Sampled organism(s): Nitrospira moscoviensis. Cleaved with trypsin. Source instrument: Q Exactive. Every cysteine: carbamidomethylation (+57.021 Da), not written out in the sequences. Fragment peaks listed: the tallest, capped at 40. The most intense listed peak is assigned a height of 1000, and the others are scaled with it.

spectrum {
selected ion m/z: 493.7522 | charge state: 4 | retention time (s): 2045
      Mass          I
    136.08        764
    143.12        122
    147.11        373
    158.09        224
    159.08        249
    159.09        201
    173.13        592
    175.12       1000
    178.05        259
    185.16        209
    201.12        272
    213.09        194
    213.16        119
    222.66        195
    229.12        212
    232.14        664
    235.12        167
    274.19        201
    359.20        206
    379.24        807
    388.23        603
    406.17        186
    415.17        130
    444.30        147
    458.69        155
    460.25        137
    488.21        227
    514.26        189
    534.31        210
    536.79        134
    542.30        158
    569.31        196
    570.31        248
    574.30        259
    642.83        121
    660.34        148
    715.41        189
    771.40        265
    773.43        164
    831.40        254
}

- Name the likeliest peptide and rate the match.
  VREEM(ox)GIKLPDNGENVR [99%]

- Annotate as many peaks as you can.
  175.12: y1 | 274.19: y2 | 388.23: y3 | 574.30: y5 | 514.26: b4 | 831.40: b7 | 536.79: b9^2 | 642.83: b11^2 | 158.09: y1-NH3

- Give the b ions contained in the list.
  b4, b7, b9 and b11.